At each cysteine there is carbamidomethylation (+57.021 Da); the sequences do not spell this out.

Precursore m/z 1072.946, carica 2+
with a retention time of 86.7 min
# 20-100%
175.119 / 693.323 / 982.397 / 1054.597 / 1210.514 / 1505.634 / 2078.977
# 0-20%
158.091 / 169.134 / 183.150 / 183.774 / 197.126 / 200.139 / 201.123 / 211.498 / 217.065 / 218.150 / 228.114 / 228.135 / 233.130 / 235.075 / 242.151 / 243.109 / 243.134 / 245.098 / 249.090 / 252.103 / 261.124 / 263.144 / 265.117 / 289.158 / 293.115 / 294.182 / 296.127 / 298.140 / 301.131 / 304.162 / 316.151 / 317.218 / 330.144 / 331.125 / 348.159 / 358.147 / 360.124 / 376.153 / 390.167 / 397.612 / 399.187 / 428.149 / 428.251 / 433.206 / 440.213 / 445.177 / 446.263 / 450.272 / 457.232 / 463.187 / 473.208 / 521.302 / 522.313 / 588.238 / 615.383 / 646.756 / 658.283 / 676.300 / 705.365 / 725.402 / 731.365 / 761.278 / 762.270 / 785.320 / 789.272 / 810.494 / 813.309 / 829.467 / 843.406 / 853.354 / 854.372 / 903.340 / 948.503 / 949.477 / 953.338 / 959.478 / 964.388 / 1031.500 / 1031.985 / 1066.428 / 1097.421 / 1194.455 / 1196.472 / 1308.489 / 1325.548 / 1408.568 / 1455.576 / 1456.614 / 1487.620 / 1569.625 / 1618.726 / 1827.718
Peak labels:
175.119  y1
304.162  y2
433.206  y3
693.323  y5
853.354  y6
982.397  y7
1097.421  y8
1210.514  y9
1325.548  y10
1569.625  y12
785.320  y12²⁺
316.151  b3
463.187  b4
158.091  y1-NH3
676.300  y5-NH3
964.388  y7-H2O
1408.568  y11-CH4SO
1505.634  y12-CH4SO
298.140  b3-H2O
399.187  b4-CH4SO
445.177  b4-H2O
201.123  a2
348.159  int. LSM(ox)
360.124  int. PM(ox)D
376.153  int. M(ox)DL
390.167  int. PYE
473.208  int. LPM(ox)D
588.238  int. PM(ox)DLD
Peptide call: DLSM(ox)LPM(ox)DLDECPYEER
Posterior probability: 0.99
Alternatives: none found
Formula: C88H137N21O35S3
Calculated monoisotopic mass: 2143.8748 Da
Share of listed intensity explained: 45%
Bond coverage: 12 of 16
Protein match: Uncharacterized protein (g.34836, A0A1B6EXP5)
Measured neutral mass: 2143.877 Da
Probably mixed in: YEEDDHYLEPYIEEVAK/2 at m/z 1071.48, with y2 218.150, b2 293.115, y3 317.218, y4 446.263, b6 789.272, y8 948.503, b9 1194.455

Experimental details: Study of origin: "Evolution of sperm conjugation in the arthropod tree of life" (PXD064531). Conditions of this sample: organism: Cuerna striata; material: spermatostyles (pooled from several males); extract: SDS-PAGE gel slice, in-gel tryptic digest; fraction: gel slice 4. Digestion protease: trypsin. The mass spectrometer used for acquisition was Orbitrap Fusion Lumos.